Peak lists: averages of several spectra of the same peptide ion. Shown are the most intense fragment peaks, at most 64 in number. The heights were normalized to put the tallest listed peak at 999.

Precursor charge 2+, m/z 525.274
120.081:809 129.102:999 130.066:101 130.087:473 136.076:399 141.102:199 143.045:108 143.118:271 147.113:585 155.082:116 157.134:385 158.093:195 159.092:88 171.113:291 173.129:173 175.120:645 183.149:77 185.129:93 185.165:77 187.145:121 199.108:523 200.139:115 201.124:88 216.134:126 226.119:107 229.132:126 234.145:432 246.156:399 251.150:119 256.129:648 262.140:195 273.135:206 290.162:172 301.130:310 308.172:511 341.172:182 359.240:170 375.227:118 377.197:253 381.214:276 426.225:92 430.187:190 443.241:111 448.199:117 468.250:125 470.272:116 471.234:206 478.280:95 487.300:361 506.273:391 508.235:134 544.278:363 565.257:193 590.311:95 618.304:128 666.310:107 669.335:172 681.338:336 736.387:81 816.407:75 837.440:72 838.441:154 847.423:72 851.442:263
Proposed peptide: [Formyl]-AVGLHYFSK 0.99
Modified residues: formylation on the N-terminus
Share of listed intensity explained: 59%
Protein match: Outer membrane porin F (ompF, P02931)
Protein's organism: Escherichia coli
Peak assignments: imm(F) at 120.081, y1-H2O+ at 129.102, y1-NH3+ at 130.087, imm(Y) at 136.076, y1+ at 147.113, a2+ at 171.113, b2+ at 199.108, y2-H2O+ at 216.134, y2+ at 234.145, LH internal at 251.150, b3+ at 256.129, HY-CO internal at 273.135, HY internal at 301.130, GLH internal at 308.172, y5++ at 341.172, y3+ at 381.214, y7++ at 426.225, HYF internal at 448.199, GLHY internal at 471.234, a5+ at 478.280, b5+ at 506.273, y4+ at 544.278, b6+ at 669.335, y5+ at 681.338, b7+ at 816.407, y7+ at 851.442

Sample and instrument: The sample originates from Escherichia coli. The method of fragmentation was HCD.